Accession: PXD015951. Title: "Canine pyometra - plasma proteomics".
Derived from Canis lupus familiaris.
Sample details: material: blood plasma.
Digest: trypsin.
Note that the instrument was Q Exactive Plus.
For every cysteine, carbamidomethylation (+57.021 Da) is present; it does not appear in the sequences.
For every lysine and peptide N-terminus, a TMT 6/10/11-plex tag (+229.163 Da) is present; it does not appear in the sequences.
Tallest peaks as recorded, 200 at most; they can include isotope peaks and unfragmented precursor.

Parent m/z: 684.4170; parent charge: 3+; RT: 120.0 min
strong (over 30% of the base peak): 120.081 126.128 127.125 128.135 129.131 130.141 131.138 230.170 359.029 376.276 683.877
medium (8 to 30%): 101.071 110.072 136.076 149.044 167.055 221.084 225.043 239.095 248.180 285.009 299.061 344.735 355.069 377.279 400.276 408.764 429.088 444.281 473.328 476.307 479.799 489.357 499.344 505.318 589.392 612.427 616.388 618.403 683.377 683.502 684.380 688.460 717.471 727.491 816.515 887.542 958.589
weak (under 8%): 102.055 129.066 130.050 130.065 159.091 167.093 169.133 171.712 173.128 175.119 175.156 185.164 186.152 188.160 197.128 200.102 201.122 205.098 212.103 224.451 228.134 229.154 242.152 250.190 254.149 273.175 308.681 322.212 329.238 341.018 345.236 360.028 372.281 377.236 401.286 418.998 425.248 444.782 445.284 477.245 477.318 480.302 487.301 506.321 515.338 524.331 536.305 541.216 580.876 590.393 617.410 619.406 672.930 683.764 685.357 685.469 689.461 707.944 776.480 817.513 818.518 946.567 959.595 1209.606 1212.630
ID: FVIVQAAFGATVLEK
Assignment confidence: near certain
Calculated mass: 2050.2232 Da
Error: +2.9 ppm
Share of listed intensity explained: 50%
Bonds covered: 11 of 14
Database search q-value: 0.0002
Protein's organism: Canis lupus
Measured neutral mass: 2050.229 Da
Order not fixed by the main ion series: F8-A10
Fragment annotation:
130.141 → reporter
131.138 → reporter
120.081 → immonium F
128.135 → reporter
127.125 → reporter
376.276 → y1
230.170 → whole tag
126.128 → reporter
129.131 → reporter
618.403 → y3
589.392 → b3
505.318 → y2
688.460 → b4
101.071 → immonium Q
958.589 → b7
816.515 → b5
476.307 → b2
717.471 → y4
377.279 → y1 isotope
619.406 → y3 isotope
818.518 → y5
689.461 → b4 isotope
959.595 → b7 isotope
590.393 → b3 isotope
377.236 → b1
102.055 → immonium E
817.513 → b5 isotope
506.321 → y2 isotope